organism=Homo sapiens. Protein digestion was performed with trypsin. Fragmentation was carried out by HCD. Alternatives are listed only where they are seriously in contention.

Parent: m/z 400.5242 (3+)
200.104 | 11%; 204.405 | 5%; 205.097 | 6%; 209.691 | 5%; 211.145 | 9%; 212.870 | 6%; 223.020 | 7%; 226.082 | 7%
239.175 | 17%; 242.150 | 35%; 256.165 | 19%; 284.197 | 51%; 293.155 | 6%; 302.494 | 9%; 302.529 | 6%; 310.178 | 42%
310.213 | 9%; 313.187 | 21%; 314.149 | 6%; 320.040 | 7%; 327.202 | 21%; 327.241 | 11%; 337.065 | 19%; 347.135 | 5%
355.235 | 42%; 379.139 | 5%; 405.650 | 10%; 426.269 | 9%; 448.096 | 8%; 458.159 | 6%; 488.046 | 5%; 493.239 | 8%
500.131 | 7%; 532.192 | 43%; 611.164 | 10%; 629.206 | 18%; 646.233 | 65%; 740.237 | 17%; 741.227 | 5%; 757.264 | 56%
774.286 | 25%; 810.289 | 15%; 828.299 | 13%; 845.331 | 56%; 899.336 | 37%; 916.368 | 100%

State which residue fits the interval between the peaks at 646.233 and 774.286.
For a gap of 128.053, the match is glutamine (Q), with residue mass 128.059.

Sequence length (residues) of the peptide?
Length: 10 residues.

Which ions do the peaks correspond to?
310.18 (y2), 532.19 (y3), 646.23 (y4), 774.29 (y5), 845.33 (y6), 916.37 (y7), 284.20 (b3), 355.24 (b4), 426.27 (b5), 629.21 (y4-NH3), 757.26 (y5-NH3), 379.14 (y5-NH3 2+), 828.30 (y6-NH3), 899.34 (y7-NH3), 327.24 (a4), 200.10 (internal-AQ), 242.15 (internal-AVA), 313.19 (internal-AVAA), 314.15 (internal-AQN), 337.07 (internal-NC[+119.0041]), 500.13 (internal-NC[+119.0041]Y)

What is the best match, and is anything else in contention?
IAVAAQNC[+119.0041]YK
Posterior probability: 90%

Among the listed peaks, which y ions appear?
y2, y3, y4, y5, y6 and y7.

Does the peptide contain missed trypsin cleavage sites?
No.